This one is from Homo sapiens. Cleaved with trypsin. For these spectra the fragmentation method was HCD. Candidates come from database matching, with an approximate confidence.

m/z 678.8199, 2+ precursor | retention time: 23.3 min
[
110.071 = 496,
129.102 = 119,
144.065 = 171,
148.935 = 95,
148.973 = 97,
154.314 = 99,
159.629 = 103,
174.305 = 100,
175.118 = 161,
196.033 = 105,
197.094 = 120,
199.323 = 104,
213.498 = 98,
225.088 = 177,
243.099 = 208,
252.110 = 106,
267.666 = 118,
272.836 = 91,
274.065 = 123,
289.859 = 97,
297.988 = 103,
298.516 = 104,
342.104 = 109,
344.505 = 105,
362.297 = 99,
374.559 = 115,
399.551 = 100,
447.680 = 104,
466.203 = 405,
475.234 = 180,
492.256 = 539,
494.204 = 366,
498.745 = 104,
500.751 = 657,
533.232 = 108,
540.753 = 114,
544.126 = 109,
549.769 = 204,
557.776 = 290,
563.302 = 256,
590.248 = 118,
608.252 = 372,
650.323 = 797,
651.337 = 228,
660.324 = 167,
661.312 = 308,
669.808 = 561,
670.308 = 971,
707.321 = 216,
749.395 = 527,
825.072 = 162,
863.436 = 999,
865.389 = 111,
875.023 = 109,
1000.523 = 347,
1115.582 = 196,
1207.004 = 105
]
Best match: [Acetyl]-EANHNVSAPYGR
Confidence: 99%
PTMs: acetylation on the N-terminus
Elemental formula: C57H85N19O20
Precursor error: +2.5 ppm
Intensity explained: 65%
Bonds covered: 8 of 11
Annotated peaks: 110.071 immonium H, 144.065 a1, 175.118 y1, 225.088 b2-H2O, 243.099 b2, 252.110 NH internal, 466.203 a4, 475.234 y4-NH3, 492.256 y4, 494.204 b4, 500.751 y9++, 557.776 y10++, 563.302 y5, 608.252 b5, 650.323 y6, 669.808 precursor-H2O++, 670.308 precursor-NH3++, 707.321 b6, 749.395 y7, 863.436 y8, 865.389 b8